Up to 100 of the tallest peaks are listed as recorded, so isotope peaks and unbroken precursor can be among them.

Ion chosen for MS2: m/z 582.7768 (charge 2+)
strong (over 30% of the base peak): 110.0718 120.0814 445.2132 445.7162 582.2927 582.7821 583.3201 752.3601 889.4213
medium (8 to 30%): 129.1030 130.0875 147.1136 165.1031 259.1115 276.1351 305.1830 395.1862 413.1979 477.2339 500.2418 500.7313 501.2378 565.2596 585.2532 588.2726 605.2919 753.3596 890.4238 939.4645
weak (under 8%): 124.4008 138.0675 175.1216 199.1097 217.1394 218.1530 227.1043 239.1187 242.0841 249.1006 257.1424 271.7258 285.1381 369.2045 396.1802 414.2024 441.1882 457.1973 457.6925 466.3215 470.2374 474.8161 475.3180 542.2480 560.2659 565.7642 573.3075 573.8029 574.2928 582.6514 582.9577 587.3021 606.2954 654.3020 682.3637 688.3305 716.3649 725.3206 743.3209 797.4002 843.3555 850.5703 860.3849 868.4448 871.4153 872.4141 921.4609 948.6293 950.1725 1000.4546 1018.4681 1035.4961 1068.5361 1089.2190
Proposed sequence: FQHFQGDSAK 0.99
Modified residues: none
Formula: C52H73N15O16
Theoretical neutral mass: 1163.5360 Da
Mass error: +2.6 ppm
Protein match: Altronate oxidoreductase (DEACI_0488, A0A8S0VYP0)
Taxon: Acididesulfobacillus acetoxydans
Neutral mass: 1163.539 Da
Residues the ladder does not order: F1-Q2, G6-D7
Identified fragments: y8^2+ = 445.2132, y8 = 889.4213, precursor^2+ = 582.7821, y7 = 752.3601, imm(F) = 120.0814, imm(H) = 110.0718, y8^2+ iso1 = 445.7162, y1-H2O = 129.1030, y9-NH3^2+ = 500.7313, b3 = 413.1979, y8 iso1 = 890.4238, y1 = 147.1136, y6 = 605.2919, y3 = 305.1830, y7 iso1 = 753.3596, b2 = 276.1351, y5 = 477.2339, b3-H2O = 395.1862, y9-H2O^2+ = 500.2418, b2-NH3 = 259.1115, y1-NH3 = 130.0875, y6-NH3 = 588.2726, y9-NH3^2+ iso1 = 501.2378, HF internal = 285.1381, b7 = 860.3849, y8-H2O = 871.4153, b4-H2O = 542.2480, y2 = 218.1530, b3 iso1 = 414.2024, b5 = 688.3305, y6 iso1 = 606.2954, HF-CO internal = 257.1424, y9-NH3 = 1000.4546, b4 = 560.2659, y5^2+ = 239.1187, b7-NH3 = 843.3555, y8-H2O iso1 = 872.4141

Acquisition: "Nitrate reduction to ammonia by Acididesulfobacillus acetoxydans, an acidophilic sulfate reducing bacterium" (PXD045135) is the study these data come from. In terms of species, the sample is from Acididesulfobacillus acetoxydans. Experimental condition: strain: DSM 29876; material: cells; medium: anoxic basal medium with glycerol and yeast extract; time: mid-exponential phase; treatment: nitrate as electron acceptor (20 mM nitrate). The digesting enzyme was trypsin. Fragmentation was carried out by HCD, with Orbitrap Exploris 480 as the instrument.